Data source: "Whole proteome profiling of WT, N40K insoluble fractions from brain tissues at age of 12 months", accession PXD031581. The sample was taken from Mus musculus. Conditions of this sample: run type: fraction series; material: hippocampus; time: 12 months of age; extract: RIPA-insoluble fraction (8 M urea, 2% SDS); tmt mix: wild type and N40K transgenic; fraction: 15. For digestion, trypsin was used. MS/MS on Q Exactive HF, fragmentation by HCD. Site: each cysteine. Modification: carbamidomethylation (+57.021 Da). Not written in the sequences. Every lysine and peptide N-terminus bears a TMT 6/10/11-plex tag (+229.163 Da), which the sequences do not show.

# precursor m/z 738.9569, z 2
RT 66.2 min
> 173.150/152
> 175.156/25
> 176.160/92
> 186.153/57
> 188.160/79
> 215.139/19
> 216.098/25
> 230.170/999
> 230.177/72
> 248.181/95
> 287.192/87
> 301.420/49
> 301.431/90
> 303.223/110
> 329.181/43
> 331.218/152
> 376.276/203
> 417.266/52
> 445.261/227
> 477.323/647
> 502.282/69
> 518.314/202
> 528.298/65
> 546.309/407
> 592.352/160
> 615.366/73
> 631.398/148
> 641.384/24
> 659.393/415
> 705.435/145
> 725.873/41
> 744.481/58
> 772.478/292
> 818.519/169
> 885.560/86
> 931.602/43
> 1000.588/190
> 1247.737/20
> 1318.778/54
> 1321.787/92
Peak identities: 230.17: tag ion, 477.32: y2, 659.39: b4, 546.31: b3, 772.48: b5, 445.26: b2, 376.28: y1, 518.31: a3, 1000.59: b7, 818.52: y5, 592.35: y3, 331.22: b1, 631.40: a4, 705.44: y4, 303.22: a1, 885.56: b6, 528.30: b3-H2O, 744.48: a5, 417.27: a2, 329.18: internal NTL, 931.60: y6, 216.10: internal NT, 641.38: b4-H2O, 215.14: internal TL
Hits:
  TNTLLLDTK | 99%
PTMs: only the fixed ones
Elemental formula: C60[13C]8H119N13[15N]2O20
Precursor mass error: +1.9 ppm
Bonds covered: 8 of 8
Taxon: Mus musculus
Observed mass: 1475.899 Da
Order not shown by the fragments: none